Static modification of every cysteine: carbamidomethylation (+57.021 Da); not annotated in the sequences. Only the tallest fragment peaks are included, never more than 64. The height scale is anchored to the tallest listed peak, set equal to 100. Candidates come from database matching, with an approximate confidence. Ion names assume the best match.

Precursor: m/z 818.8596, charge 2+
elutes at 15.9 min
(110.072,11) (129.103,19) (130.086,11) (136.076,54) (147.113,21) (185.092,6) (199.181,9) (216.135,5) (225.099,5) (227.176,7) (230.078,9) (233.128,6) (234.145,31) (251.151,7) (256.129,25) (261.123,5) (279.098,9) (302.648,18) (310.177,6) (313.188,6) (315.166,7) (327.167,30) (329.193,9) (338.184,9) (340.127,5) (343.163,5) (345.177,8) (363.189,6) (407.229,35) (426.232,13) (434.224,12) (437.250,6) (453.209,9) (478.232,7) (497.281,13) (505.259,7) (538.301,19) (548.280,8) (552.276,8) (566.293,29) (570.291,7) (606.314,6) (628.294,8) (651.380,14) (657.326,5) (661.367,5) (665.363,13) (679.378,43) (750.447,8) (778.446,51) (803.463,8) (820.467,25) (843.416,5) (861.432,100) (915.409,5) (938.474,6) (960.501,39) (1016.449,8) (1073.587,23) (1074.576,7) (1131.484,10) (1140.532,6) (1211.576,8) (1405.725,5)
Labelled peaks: 129.10 y1-H2O; 130.09 y1-NH3; 136.08 immonium Y; 147.11 y1; 279.10 b2; 310.18 y2; 407.23 y3; 570.29 y4; 657.33 y5; 915.41 y7; 1016.45 y8; 1131.48 y9
ID: YN[Deamidated]GGLDTEESYPYK
Conf.: 99%
Modifications: deamidation on N2
Calculated mass: 1635.6940 Da
Share of listed intensity explained: 20%
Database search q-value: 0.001
Protein match: Uncharacterized protein (LOC100833741, I1IQI0)
Protein positions: 223-236
Residues the ladder does not order: Y1-N2, G3-L5

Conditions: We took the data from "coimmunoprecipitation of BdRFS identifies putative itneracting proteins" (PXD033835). Derived from Brachypodium distachyon. The sample: material: leaf; health: healthy; extract: co-immunoprecipitation eluate, in-gel trypsin digest. Digestion: trypsin. Instrument used: Q Exactive HF. Fragmentation used: HCD.